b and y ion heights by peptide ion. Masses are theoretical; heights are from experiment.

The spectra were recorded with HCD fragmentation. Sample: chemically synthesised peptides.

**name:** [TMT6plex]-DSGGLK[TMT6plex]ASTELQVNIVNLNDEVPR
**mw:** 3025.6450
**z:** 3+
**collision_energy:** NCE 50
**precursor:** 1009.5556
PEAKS
175.119 (0.928) <y1>
186.124 (0.043) <y3(2+)>
272.172 (1.000) <y2>
308.158 (0.014) <y5(2+)>
345.197 (0.884) <b1>
371.240 (0.464) <y3>
432.229 (0.261) <b2>
489.251 (0.275) <b3>
500.283 (0.753) <y4>
508.811 (0.420) <b6(2+)>
544.329 (0.275) <b7(2+)>
546.272 (0.841) <b4>
587.845 (0.333) <b8(2+)>
638.369 (0.275) <b9(2+)>
659.356 (0.522) <b5>
702.890 (0.826) <b10(2+)>
729.353 (0.087) <y6>
759.432 (0.246) <b11(2+)>
823.462 (0.232) <b12(2+)>
842.437 (0.116) <y7>
872.996 (0.029) <b13(2+)>
930.017 (0.043) <b14(2+)>
956.480 (0.116) <y8>
986.559 (0.029) <b15(2+)>
1016.614 (0.145) <b6>
1055.548 (0.101) <y9>
1087.651 (0.072) <b7>
1168.632 (0.043) <y10>
1174.683 (0.043) <b8>
1275.731 (0.029) <b9>
1282.675 (0.058) <y11>
1381.743 (0.014) <y12>
1404.773 (0.043) <b10>

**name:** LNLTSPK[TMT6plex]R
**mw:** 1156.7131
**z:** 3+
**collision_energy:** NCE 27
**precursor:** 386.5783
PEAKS
175.119 (0.060) <y1>
228.134 (0.150) <b2>
315.218 (0.050) <y3(2+)>
341.218 (0.010) <b3>
358.734 (0.210) <y4(2+)>
409.258 (0.380) <y5(2+)>
465.800 (0.880) <y6(2+)>
522.822 (1.000) <y7(2+)>

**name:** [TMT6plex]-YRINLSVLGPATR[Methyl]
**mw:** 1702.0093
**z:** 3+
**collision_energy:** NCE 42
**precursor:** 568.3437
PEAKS
189.135 (0.960) <y1>
229.640 (0.210) <y4(2+)>
275.171 (0.200) <b2(2+)>
290.182 (0.090) <y2>
331.713 (0.020) <b3(2+)>
361.219 (0.150) <y3>
388.734 (0.240) <b4(2+)>
393.234 (0.090) <b1>
445.276 (0.060) <b5(2+)>
458.272 (0.360) <y4>
488.793 (0.540) <b6(2+)>
515.294 (1.000) <y5>
538.327 (0.440) <b7(2+)>
594.869 (0.190) <b8(2+)>
623.379 (0.530) <b9(2+)>
628.378 (0.680) <y6>
671.906 (0.050) <b10(2+)>
707.424 (0.070) <b11(2+)>
727.446 (0.190) <y7>
776.462 (0.090) <b4>
814.478 (0.280) <y8>
889.546 (0.030) <b5>
927.562 (0.070) <y9>
976.578 (0.110) <b6>
1041.605 (0.090) <y10>
1075.646 (0.090) <b7>
1154.689 (0.040) <y11>
1245.752 (0.060) <b9>